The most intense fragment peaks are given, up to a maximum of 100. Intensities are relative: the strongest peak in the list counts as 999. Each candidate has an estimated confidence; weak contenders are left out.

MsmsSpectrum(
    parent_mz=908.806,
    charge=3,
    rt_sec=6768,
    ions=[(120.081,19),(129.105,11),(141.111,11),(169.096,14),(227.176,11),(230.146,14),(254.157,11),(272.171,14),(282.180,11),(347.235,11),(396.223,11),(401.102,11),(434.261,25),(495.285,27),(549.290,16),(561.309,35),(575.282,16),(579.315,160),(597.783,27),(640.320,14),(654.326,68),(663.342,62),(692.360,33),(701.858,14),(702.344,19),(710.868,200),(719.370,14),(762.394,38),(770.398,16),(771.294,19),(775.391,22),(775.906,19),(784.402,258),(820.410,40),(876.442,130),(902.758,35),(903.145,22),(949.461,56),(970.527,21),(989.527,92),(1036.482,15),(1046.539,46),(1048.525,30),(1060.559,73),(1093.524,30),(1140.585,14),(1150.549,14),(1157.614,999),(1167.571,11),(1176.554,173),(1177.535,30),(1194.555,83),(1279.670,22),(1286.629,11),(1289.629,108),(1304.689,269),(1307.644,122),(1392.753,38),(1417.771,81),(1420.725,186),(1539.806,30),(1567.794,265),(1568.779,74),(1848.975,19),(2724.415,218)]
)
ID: RLYQMQESGTLLFPAINVNDSVTK (prob. 99%)
Intensity explained: 87%; Backbone bonds with an ion: 18 of 23; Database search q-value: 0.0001; Observed mass: 2723.396 Da; Residues whose order the peaks leave open: R1-Q4, V22-K24
Ions assigned: 1157.614 y11; 1304.689 y12; 1567.794 b13; 784.402 b13²⁺; 2724.415 precursor; 710.868 b12²⁺; 1420.725 b12; 1176.554 b10-H2O; 579.315 y11²⁺; 876.442 y8; 1307.644 b11; 989.527 y9; 1194.555 b10; 1417.771 y13; 1060.559 y10; 654.326 b11²⁺; 663.342 y6; 949.461 b7; 820.410 b6; 762.394 y7; 561.309 b4; 692.360 b5; 1093.524 b9; 1539.806 a13; 1177.535 b10-NH3; 597.783 b10²⁺; 434.261 y4; 903.145 precursor-NH3³⁺; 775.391 b13-H2O²⁺; 1848.975 b16; 702.344 b12-NH3²⁺; 120.081 imm. F; 549.290 y5; 1036.482 b8; 1140.585 y11-NH3; 169.096 PA internal; 230.146 y2-H2O; 701.858 b12-H2O²⁺; 227.176 LL internal; 282.180 PAI internal; 347.235 y3; 396.223 PAIN internal

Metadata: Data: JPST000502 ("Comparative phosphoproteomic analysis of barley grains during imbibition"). Recorded for this sample: organism: Hordeum vulgare; strain: Golden Promise; material: embryo; extract: phosphopeptide enrichment (HAMMOC, titania). The protein sample was treated with trypsin for digestion. The mass spectrometer was TripleTOF 5600.